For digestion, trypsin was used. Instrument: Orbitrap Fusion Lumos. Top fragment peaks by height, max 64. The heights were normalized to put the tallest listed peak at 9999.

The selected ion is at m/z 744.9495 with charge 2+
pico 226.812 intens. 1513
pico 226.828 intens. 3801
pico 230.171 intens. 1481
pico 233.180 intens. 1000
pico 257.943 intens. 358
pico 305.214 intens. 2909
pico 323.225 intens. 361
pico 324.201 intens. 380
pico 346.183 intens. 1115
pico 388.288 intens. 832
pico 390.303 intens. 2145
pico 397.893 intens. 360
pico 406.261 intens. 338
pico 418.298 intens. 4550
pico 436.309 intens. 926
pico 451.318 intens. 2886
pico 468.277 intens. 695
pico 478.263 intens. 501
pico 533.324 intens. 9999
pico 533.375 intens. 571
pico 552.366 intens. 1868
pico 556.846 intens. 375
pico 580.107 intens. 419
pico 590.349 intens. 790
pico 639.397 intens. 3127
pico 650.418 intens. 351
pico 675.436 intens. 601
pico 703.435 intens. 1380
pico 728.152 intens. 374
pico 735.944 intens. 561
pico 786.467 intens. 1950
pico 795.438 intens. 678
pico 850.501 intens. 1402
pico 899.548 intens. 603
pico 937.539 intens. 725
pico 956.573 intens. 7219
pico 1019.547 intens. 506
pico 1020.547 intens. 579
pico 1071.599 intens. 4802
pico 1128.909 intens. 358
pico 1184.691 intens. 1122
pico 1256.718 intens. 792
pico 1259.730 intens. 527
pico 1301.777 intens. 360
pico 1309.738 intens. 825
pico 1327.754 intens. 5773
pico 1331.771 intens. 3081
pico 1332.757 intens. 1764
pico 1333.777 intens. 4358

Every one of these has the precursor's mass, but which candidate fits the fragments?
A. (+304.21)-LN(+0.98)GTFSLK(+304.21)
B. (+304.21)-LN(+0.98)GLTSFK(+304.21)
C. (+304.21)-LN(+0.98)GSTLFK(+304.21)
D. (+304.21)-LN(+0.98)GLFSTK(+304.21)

Answer: D, (+304.21)-LN(+0.98)GLFSTK(+304.21).

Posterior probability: 99%
Ion assignments:
- b2, 533.324
- y6, 956.573
- y7, 1071.599
- b1, 418.298
- y3, 639.397
- cleaved tag, 305.214
- y1, 451.318
- a1, 390.303
- y4, 786.467
- y2, 552.366
- b5, 850.501
- b4, 703.435
- b3, 590.349
- b6, 937.539
- y5, 899.548
- a4, 675.436
- prec-18^2+, 735.944